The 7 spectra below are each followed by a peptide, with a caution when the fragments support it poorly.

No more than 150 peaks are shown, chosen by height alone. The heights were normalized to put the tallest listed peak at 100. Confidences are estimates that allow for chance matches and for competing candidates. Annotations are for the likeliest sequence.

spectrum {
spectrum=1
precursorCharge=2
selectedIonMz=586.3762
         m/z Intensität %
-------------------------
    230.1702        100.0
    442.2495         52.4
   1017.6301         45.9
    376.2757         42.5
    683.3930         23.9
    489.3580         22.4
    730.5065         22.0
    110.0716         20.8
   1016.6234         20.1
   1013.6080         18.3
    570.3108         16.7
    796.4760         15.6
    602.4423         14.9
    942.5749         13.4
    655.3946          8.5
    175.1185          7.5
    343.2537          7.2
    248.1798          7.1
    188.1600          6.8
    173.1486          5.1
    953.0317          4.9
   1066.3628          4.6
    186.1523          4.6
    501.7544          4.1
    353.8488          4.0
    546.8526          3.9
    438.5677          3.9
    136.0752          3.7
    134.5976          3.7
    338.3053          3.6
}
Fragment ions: no assignments
Proposed peptide: unidentified
Observed mass: 1170.738 Da

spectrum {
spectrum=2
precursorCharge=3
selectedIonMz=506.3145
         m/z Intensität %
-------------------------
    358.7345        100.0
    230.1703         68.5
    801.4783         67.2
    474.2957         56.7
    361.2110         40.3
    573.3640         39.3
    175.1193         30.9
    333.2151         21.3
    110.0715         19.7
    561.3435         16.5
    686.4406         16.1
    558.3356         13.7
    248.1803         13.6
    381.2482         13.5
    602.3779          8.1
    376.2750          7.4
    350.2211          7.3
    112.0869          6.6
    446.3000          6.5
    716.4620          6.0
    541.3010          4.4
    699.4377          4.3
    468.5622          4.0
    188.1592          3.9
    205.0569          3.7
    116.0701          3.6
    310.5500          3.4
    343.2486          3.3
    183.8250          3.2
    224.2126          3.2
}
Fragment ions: y1 +R (175.1193) | y4 +PSK[TMT6plex] (716.4620) | y4^2+ (358.7345) | b1 +[TMT6plex]-M (361.2110) | b2 +L (474.2957) | b3 +V (573.3640) | b5 +LD (801.4783) | y3-17 (602.3779) | y4-17 (699.4377) | y4-17^2+ (350.2211) | a1 (333.2151) | a2 (446.3000) | immonium R-17 (112.0869) | intact tag (230.1703)
Proposed peptide: [TMT6plex]-MLVLDPSK[TMT6plex]R (probable)
Matched intensity: 78%
Observed mass: 1515.922 Da

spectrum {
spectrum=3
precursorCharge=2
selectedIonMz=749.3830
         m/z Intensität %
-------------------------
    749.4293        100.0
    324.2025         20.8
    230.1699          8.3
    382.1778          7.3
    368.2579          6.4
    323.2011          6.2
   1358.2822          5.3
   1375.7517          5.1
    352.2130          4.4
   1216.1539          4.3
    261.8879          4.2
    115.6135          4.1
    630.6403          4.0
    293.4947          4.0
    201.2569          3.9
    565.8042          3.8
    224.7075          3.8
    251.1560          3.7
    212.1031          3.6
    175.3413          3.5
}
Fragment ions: no assignments
Proposed peptide: unassigned
Observed mass: 1496.751 Da

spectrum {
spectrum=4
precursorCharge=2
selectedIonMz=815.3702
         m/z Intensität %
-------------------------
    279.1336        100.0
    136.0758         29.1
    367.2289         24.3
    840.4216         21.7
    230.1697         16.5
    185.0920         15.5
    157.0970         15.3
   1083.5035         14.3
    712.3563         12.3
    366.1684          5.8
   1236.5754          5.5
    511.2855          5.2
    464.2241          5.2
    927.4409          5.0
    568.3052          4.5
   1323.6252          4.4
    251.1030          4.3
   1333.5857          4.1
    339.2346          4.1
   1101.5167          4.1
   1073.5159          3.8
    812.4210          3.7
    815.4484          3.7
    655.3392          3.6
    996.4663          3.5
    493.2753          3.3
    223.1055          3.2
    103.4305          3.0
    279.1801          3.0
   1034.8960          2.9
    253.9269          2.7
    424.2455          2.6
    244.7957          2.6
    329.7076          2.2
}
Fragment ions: no assignments
Proposed peptide: no reliable match
Observed mass: 1628.726 Da

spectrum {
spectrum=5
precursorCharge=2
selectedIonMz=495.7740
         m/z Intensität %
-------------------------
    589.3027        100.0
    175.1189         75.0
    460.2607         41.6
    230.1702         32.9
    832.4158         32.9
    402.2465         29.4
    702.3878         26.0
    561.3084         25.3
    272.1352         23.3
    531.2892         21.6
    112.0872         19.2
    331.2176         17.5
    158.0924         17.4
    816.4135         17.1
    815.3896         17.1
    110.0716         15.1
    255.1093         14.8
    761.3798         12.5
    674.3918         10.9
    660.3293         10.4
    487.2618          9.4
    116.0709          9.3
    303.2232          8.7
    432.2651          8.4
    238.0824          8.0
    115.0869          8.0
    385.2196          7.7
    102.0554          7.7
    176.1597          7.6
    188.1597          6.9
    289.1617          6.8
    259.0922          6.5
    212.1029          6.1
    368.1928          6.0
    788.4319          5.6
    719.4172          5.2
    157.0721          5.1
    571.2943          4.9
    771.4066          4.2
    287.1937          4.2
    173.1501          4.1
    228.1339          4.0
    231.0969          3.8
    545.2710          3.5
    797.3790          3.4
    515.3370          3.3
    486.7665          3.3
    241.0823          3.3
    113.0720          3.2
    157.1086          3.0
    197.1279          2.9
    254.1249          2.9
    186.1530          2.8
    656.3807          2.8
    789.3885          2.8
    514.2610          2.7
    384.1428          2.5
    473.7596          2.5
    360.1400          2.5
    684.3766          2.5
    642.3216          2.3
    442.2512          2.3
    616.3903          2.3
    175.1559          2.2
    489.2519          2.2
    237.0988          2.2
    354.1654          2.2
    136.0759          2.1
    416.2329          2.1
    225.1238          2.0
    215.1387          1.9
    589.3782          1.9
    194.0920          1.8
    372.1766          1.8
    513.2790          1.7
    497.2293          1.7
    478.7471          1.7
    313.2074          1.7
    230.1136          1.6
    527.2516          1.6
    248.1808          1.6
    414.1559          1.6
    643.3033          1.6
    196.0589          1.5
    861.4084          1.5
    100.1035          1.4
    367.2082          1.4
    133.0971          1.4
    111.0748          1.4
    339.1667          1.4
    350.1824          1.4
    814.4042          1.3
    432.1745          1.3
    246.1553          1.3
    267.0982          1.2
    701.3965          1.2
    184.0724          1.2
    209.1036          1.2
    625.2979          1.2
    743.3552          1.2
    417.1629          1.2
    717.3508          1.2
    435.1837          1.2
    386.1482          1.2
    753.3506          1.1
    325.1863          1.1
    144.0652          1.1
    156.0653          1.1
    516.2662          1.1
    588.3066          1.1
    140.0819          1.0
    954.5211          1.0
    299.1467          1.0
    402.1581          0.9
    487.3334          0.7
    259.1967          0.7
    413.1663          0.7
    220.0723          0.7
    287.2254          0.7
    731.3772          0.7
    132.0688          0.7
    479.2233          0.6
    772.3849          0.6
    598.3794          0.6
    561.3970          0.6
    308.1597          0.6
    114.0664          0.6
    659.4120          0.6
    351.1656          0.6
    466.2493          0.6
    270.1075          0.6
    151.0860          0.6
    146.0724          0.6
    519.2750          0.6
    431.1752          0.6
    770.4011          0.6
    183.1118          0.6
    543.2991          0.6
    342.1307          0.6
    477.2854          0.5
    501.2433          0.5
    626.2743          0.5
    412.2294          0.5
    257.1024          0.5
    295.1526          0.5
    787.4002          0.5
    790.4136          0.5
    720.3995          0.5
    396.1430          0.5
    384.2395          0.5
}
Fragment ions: y1 +R (175.1189) | y4 +AVG (402.2465) | y5 +E (531.2892) | b1 +[TMT6plex]-T (331.2176) | b2 +E (460.2607) | b3 +E (589.3027) | y1-18 (157.1086) | y1-17 (158.0924) | y4-17 (385.2196) | y5-18 (513.2790) | y5-17 (514.2610) | y6-17 (643.3033) | b2-18 (442.2512) | b3-18 (571.2943) | a1 (303.2232) | a2 (432.2651) | a3 (561.3084) | parent-18^2+ (486.7665) | parent-17^2+ (487.2618) | internal AVG (228.1339) | internal EE-28 (231.0969) | internal EE-18 (241.0823) | internal EE (259.0922) | immonium E (102.0554) | immonium R-17 (112.0872) | intact tag (230.1702)
Proposed peptide: [TMT6plex]-TEEAVGR (possible)
Observed mass: 989.533 Da

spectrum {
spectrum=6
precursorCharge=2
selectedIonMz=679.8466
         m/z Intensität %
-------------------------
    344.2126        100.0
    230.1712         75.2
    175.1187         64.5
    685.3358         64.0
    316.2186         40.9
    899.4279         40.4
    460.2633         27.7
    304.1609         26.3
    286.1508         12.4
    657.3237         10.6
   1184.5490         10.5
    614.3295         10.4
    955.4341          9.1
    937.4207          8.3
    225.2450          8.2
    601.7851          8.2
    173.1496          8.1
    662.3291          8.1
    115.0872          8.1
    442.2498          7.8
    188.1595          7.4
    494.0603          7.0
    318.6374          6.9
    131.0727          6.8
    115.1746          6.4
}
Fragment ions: y1 +R (175.1187) | y2 +E (304.1609) | y3 +R (460.2633) | b1 +[TMT6plex]-N (344.2126) | b4 +PED (685.3358) | b6 +VD (899.4279) | y2-18 (286.1508) | y3-18 (442.2498) | y5-17 (657.3237) | a1 (316.2186) | intact tag (230.1712)
Proposed peptide: [TMT6plex]-NPEDVDRER (confident)
Matched intensity: 81%
Observed mass: 1357.679 Da

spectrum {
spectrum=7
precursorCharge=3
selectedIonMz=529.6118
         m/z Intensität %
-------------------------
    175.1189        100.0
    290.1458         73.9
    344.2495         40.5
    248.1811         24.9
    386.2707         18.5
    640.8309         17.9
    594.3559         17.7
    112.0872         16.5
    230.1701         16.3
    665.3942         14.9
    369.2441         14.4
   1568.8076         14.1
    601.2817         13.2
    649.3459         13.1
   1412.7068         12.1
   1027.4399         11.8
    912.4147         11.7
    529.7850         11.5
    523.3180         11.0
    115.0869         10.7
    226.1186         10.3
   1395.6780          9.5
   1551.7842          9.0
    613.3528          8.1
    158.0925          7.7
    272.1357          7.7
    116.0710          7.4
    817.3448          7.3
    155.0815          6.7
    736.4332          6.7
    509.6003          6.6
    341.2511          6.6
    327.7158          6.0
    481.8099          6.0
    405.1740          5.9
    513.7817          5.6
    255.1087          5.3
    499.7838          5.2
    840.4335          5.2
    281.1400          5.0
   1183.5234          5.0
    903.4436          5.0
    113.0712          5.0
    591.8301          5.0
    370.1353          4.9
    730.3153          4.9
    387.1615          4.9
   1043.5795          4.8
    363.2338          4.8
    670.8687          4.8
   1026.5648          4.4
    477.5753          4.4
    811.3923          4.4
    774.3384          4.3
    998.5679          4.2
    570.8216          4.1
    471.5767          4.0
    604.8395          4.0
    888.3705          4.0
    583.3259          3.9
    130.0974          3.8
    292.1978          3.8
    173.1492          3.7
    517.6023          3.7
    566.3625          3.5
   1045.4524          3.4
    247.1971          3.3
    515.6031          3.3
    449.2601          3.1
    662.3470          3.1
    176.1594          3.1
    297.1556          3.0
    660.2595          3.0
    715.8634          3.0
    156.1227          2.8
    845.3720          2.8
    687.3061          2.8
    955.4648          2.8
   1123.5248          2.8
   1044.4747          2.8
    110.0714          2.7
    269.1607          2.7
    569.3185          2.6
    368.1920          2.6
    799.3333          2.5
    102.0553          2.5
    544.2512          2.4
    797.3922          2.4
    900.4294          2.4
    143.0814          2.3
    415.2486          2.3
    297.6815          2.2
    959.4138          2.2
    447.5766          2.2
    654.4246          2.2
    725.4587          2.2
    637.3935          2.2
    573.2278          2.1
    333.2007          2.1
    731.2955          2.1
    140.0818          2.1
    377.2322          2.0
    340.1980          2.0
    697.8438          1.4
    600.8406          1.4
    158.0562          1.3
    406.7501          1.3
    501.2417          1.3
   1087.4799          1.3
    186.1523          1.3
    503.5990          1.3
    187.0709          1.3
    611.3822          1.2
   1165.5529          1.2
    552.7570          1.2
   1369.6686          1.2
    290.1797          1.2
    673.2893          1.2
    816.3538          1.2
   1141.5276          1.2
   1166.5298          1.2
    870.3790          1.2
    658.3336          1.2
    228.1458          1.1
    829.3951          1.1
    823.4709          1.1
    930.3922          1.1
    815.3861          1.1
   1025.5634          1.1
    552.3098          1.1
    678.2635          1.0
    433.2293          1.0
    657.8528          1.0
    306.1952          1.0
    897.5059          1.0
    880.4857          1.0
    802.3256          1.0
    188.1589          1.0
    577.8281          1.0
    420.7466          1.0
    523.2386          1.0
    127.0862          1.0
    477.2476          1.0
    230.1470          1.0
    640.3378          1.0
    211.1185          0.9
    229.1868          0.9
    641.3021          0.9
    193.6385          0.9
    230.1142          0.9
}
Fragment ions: y1 +R (175.1189) | y2 +D (290.1458) | y3 +D (405.1740) | y4^2+ +R (281.1400) | y11^2+ (552.7570) | y12^2+ +P (601.2817) | b1 +[TMT6plex]-R (386.2707) | b1^2+ (193.6385) | b4 +PGA (611.3822) | b4^2+ (306.1952) | b6^2+ +AA (377.2322) | b7^2+ +S (420.7466) | b8 +G (897.5059) | b8^2+ (449.2601) | b9 +E (1026.5648) | b9^2+ (513.7817) | b10^2+ +R (591.8301) | b11^2+ +D (649.3459) | b12 +D (1412.7068) | y1-17 (158.0925) | y2-18 (272.1357) | y3-18 (387.1615) | y4-17 (544.2512) | y5-17 (673.2893) | y6-17 (730.3153) | y7-18 (816.3538) | y7-17 (817.3448) | y8-17 (888.3705) | y9-17 (959.4138) | y11-17 (1087.4799) | b3-17 (523.3180) | b4-17 (594.3559) | b4-17^2+ (297.6815) | b5-17 (665.3942) | b5-17^2+ (333.2007) | b6-17 (736.4332) | b7-17 (823.4709) | b8-17 (880.4857) | b10-17^2+ (583.3259) | b11-18^2+ (640.3378) | b11-17^2+ (640.8309) | b12-17 (1395.6780) | b12-18^2+ (697.8438) | internal AA-28 (115.0869) | internal PG-28 (127.0862) | internal AA (143.0814) | internal PG (155.0815) | internal GE (187.0709) | internal PGA (226.1186) | internal AAS (230.1142) | internal PGAA (297.1556) | internal PGAAA (368.1920) | immonium E (102.0553) | immonium R-17 (112.0872) | intact tag (230.1701)
Proposed peptide: [TMT6plex]-RPGAAASGERDDR (confident)
Matched intensity: 55%
Observed mass: 1585.814 Da

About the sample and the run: The biological source of the sample is Homo sapiens. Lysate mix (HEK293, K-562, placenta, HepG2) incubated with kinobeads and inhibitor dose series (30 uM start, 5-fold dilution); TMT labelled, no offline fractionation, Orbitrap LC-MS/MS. Proteins were proteolysed with trypsin.